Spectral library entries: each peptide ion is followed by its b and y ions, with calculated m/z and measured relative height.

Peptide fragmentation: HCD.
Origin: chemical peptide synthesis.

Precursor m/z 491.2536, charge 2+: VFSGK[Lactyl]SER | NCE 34
(175.119,92) = y1
(247.144,8) = b2
(304.162,2) = y2
(334.176,30) = b3
(391.194,9) = y3
(391.198,9) = b4
(441.719,2) = y7^2
(591.310,5) = y4
(591.314,5) = b5
(648.331,21) = y5
(735.363,100) = y6
(882.432,27) = y7

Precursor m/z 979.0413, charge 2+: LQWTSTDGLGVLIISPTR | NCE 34
(175.119,64) = y1
(242.150,100) = b2
(373.219,24) = y3
(428.229,17) = b3
(460.251,83) = y4
(573.336,45) = y5
(686.420,37) = y6
(799.504,58) = y7
(898.572,14) = y8
(955.594,75) = y9
(1068.678,16) = y10
(1125.699,82) = y11
(1240.726,49) = y12
(1341.774,40) = y13
(1428.806,74) = y14
(1529.853,59) = y15
(1715.933,34) = y16

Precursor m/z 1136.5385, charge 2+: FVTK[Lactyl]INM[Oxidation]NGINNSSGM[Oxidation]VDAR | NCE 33
(175.119,35) = y1
(246.156,100) = y2
(247.144,49) = b2
(348.192,14) = b3
(361.183,36) = y3
(460.251,12) = y4
(548.308,21) = b4
(661.392,16) = b5
(664.308,17) = y6
(751.340,22) = y7
(838.372,29) = y8
(952.415,24) = y9
(1066.458,46) = y10
(1093.535,7) = b9
(1236.564,22) = y12
(1350.607,20) = y13
(1611.685,18) = y15
(1724.769,9) = y16

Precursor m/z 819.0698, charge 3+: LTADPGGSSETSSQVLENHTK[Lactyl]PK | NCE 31
(147.113,15) = y1
(215.139,68) = b2
(244.166,56) = y2
(286.176,2) = b3
(341.698,2) = y5^2
(398.719,3) = y6^2
(401.203,45) = b4
(444.282,16) = y3
(463.241,4) = y7^2
(545.329,6) = y4
(612.299,1) = b7
(633.346,2) = y10^2
(676.862,3) = y11^2
(682.388,12) = y5
(699.331,3) = b8
(720.378,10) = y12^2
(770.902,6) = y13^2
(786.363,1) = b9
(796.431,23) = y6
(835.423,3) = y14^2
(878.939,20) = y15^2
(922.455,4) = y16^2
(925.474,12) = y7
(950.966,11) = y17^2
(955.940,2) = b19^2
(979.477,13) = y18^2
(1028.003,100) = y19^2
(1038.558,23) = y8
(1137.626,15) = y9
(1190.517,2) = b13
(1265.685,1) = y10
(1352.717,2) = y11
(1439.749,4) = y12
(1540.797,4) = y13

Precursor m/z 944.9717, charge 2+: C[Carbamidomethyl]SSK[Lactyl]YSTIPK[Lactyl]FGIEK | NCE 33
(147.113,22) = y1
(276.155,9) = y2
(446.261,12) = y4
(593.329,14) = y5
(793.445,4) = y6
(890.498,100) = y7
(1003.582,10) = y8
(1104.630,8) = y9
(1191.662,25) = y10

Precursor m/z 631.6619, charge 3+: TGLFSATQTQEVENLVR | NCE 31
(159.076,51) = b2
(272.160,84) = b3
(274.187,29) = y2
(365.216,7) = y6^2
(387.271,5) = y3
(419.229,27) = b4
(501.314,53) = y4
(506.261,9) = b5
(544.291,4) = y9^2
(630.357,92) = y5
(678.346,13) = b7
(729.425,90) = y6
(737.878,1) = y13^2
(806.404,4) = b8
(811.413,1) = y14^2
(858.468,100) = y7
(907.452,14) = b9
(986.527,38) = y8
(1035.510,4) = b10
(1087.574,28) = y9
(1164.553,7) = b11
(1215.633,1) = y10
(1263.622,4) = b12
(1506.707,1) = b14

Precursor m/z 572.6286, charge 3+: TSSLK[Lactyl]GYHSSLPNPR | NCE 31
(175.119,100) = y1
(189.087,33) = b2
(272.172,23) = y2
(276.119,2) = b3
(342.195,5) = y6^2
(386.215,2) = y3
(389.203,12) = b4
(405.206,1) = b7^2
(454.241,2) = y8^2
(483.267,32) = y4
(535.773,6) = y9^2
(564.283,27) = y10^2
(596.352,1) = y5
(664.341,50) = y11^2
(683.383,3) = y6
(764.399,30) = y13^2
(770.416,31) = y7
(809.404,2) = b7
(907.474,12) = y8
(1070.538,3) = y9
(1127.559,7) = y10

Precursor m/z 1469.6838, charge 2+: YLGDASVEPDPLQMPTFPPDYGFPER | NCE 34
(175.119,31) = y1
(277.155,9) = b2
(304.162,10) = y2
(401.214,31) = y3
(605.304,20) = y5
(768.367,70) = y6
(1077.500,100) = y9
(1224.568,13) = y10
(1422.669,60) = y12
(1553.709,17) = y13

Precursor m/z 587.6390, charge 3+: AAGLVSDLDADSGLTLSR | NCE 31
(143.081,13) = b2
(175.119,100) = y1
(200.103,23) = b3
(262.151,16) = y2
(295.187,2) = y5^2
(313.187,20) = b4
(375.235,23) = y3
(412.255,15) = b5
(460.246,1) = y9^2
(476.283,44) = y4
(517.759,2) = y10^2
(574.301,1) = y11^2
(614.314,5) = b7
(646.388,27) = y6
(733.420,22) = y7
(842.425,13) = b9
(845.436,1) = y17^2
(848.447,16) = y8
(913.463,5) = b10
(919.484,11) = y9
(1034.511,2) = y10
(1147.595,1) = y11
(1172.543,1) = b13
(1349.654,1) = y13

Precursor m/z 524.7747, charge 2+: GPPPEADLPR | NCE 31
(155.081,100) = b2
(175.119,24) = y1
(252.134,13) = b3
(272.172,20) = y2
(349.187,2) = b4
(385.256,20) = y3
(399.211,18) = y7^2
(447.738,34) = y8^2
(496.264,8) = y9^2
(500.283,5) = y4
(549.267,2) = b6
(571.320,11) = y5
(664.294,3) = b7
(700.362,6) = y6
(797.415,92) = y7
(894.468,97) = y8

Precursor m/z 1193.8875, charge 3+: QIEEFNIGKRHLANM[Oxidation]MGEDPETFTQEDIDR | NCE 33
(175.119,100) = y1
(242.150,83) = b2
(371.193,34) = b3
(403.230,39) = y3